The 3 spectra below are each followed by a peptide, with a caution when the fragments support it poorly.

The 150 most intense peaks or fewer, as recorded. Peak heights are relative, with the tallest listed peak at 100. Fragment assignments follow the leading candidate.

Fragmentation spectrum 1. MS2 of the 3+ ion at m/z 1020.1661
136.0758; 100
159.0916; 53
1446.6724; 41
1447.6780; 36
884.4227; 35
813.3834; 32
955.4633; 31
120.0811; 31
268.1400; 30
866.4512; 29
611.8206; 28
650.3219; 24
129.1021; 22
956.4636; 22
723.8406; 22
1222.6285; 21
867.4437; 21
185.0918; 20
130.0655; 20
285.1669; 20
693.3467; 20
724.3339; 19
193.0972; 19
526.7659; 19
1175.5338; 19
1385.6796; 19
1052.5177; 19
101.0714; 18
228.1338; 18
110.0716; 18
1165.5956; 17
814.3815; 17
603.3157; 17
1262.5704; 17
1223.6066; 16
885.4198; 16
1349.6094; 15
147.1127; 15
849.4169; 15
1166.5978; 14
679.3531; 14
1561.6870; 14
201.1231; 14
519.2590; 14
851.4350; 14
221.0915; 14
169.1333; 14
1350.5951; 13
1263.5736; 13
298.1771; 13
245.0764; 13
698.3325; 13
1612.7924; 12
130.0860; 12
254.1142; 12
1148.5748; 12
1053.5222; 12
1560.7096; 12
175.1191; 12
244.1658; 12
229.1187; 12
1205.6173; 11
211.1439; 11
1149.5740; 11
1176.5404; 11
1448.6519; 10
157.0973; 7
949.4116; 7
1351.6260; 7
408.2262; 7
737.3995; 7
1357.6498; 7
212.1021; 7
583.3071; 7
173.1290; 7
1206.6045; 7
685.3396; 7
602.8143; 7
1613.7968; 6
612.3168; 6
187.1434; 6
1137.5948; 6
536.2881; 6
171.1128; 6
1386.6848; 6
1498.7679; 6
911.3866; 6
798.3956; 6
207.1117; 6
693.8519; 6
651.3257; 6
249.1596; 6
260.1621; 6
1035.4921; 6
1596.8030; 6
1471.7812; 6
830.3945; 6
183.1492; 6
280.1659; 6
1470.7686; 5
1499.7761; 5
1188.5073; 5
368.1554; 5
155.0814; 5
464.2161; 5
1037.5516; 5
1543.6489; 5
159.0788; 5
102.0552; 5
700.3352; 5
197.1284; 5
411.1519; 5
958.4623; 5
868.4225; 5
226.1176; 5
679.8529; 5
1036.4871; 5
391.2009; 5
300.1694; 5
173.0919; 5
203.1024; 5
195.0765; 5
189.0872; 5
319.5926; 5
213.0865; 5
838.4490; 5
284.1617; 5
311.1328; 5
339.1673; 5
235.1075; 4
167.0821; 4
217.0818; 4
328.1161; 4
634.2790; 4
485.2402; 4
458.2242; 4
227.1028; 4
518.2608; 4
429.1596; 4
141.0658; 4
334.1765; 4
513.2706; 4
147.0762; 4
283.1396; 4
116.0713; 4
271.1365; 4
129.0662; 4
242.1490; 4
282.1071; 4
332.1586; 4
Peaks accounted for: -
Peptide call: unknown
Neutral mass: 3057.476 Da

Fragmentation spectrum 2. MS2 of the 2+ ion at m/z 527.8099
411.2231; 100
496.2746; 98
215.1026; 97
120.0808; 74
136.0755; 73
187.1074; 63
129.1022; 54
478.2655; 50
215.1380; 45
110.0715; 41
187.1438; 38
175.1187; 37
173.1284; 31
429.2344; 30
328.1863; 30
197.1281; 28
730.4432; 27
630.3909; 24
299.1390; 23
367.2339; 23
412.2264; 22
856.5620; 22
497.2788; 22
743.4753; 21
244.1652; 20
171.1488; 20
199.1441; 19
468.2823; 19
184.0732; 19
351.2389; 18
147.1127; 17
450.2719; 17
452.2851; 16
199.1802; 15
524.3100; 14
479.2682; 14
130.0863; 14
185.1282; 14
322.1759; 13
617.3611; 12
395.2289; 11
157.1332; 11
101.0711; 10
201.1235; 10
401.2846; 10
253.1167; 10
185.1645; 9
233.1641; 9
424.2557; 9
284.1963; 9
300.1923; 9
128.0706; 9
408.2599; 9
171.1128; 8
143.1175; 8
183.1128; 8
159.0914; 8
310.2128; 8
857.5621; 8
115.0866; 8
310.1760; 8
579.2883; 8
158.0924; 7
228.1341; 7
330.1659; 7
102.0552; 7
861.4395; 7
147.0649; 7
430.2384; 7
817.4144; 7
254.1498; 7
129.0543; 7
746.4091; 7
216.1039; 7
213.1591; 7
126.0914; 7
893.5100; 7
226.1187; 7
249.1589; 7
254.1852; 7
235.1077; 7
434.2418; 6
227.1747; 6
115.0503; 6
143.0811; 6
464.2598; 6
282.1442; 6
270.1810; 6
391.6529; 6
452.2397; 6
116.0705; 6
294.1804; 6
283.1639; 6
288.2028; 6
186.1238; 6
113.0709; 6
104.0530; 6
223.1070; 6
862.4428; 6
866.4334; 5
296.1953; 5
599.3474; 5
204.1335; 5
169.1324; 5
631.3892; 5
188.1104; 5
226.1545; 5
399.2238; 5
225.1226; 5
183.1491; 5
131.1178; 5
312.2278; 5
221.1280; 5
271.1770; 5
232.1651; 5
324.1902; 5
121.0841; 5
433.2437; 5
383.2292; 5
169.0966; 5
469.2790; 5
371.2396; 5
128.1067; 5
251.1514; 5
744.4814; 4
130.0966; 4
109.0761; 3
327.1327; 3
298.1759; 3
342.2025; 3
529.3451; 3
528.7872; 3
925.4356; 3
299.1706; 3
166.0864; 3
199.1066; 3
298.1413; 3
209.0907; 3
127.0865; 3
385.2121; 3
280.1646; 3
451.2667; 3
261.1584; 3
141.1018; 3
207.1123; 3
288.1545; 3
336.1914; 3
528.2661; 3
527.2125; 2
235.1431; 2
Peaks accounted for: -
Peptide call: not identified
Neutral mass: 1053.605 Da

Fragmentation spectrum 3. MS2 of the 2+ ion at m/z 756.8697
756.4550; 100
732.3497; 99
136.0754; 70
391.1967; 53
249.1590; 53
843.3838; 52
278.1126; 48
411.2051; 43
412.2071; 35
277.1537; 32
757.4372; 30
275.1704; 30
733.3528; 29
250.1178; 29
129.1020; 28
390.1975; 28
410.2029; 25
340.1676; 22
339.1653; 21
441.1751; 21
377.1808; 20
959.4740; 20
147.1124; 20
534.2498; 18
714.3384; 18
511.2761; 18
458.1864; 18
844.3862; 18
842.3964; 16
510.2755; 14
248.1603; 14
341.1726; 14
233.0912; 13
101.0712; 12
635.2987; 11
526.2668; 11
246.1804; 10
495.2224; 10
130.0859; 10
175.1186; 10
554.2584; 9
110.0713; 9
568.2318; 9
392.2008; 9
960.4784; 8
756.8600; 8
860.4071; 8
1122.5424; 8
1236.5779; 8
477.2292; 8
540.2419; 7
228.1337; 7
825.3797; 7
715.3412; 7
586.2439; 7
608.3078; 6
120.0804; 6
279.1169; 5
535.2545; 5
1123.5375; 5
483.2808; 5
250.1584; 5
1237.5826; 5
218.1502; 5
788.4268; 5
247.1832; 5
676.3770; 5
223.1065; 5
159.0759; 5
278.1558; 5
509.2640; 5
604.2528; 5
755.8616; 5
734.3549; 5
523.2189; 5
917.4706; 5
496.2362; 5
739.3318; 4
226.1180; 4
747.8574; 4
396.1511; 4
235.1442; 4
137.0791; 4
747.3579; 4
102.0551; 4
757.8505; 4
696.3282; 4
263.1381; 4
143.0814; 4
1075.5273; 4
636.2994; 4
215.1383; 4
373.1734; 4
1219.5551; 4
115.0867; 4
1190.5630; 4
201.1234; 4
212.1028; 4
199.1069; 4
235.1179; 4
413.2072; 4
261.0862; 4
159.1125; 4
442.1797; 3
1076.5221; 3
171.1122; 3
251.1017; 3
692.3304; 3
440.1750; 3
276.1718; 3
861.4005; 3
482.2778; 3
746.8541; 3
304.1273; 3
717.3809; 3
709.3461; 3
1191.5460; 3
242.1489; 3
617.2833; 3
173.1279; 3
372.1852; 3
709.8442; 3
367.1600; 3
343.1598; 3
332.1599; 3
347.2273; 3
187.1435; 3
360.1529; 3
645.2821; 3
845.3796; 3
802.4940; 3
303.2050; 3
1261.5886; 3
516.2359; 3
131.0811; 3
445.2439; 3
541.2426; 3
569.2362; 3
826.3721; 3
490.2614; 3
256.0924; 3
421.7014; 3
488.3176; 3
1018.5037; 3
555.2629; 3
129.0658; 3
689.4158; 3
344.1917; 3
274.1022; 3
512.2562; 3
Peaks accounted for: -
Peptide call: no reliable match
Neutral mass: 1511.725 Da

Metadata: The biological material was derived from Drosophila melanogaster. Protease used: trypsin. Setup: Q Exactive, HCD.